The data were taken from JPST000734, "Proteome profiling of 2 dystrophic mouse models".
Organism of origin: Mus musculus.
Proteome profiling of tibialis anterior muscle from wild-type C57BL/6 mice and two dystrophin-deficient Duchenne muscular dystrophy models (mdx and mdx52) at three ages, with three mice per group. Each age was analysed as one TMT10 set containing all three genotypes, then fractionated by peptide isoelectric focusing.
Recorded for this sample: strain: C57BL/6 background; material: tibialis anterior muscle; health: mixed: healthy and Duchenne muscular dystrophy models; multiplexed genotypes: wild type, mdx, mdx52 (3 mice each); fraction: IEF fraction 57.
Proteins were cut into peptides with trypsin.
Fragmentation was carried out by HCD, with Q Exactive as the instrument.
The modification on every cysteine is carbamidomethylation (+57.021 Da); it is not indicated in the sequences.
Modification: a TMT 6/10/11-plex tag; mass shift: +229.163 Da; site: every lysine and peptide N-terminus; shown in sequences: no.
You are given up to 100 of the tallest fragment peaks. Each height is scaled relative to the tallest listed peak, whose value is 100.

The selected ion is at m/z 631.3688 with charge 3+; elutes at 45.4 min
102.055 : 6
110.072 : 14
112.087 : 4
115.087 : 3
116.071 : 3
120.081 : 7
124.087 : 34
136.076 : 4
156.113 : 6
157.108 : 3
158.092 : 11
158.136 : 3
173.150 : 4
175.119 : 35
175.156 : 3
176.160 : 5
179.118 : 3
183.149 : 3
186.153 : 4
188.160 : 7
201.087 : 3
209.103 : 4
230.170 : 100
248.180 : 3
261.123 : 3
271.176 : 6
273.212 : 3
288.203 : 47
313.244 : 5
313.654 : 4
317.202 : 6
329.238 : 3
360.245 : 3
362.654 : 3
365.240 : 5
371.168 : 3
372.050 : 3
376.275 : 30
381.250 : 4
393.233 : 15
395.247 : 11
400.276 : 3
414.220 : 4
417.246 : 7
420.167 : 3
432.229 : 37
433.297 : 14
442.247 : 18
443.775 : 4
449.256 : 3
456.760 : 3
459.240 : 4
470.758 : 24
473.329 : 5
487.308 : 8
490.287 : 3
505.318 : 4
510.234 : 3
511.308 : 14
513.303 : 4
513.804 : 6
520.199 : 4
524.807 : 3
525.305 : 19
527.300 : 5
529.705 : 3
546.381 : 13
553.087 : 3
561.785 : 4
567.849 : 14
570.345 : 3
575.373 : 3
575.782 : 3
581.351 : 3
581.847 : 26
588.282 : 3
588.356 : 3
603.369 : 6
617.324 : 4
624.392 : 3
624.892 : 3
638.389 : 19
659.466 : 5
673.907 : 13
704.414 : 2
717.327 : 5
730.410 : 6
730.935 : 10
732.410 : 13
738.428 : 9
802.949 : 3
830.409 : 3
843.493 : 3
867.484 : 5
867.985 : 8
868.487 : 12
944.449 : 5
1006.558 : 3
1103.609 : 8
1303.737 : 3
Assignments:
- y1, 175.119
- y2, 288.203
- y3, 417.246
- y5, 617.324
- y6, 730.410
- y7, 843.493
- y8, 1006.558
- y9, 1103.609
- y10^2, 730.935
- b1, 317.202
- b2, 432.229
- b3^2, 395.247
- b4^2, 443.775
- b5^2, 525.305
- b6^2, 581.847
- b7^2, 638.389
- b8^2, 673.907
- b9^2, 738.428
- b10^2, 802.949
- y1-18, 157.108
- y1-17, 158.092
- y2-17, 271.176
- b2-18, 414.220
- internal-DKP, 570.345
- E immonium, 102.055
- R-17 immonium, 112.087
- Y immonium, 136.076
- cleaved tag, 230.170
Peptide call: SDKPYILAEELR (confidence 99%)
PTMs: only the fixed ones
Chemical formula: C80[13C]8H144N18[15N]2O25
Calculated mass: 1891.0821 Da
Backbone bonds with an ion: 11 of 11
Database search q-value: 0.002
From protein: Alpha-actinin-2 (Actn2, Q9JI91)
Protein's organism: Mus musculus
Measured neutral mass: 1891.085 Da
Residues whose order the peaks leave open: none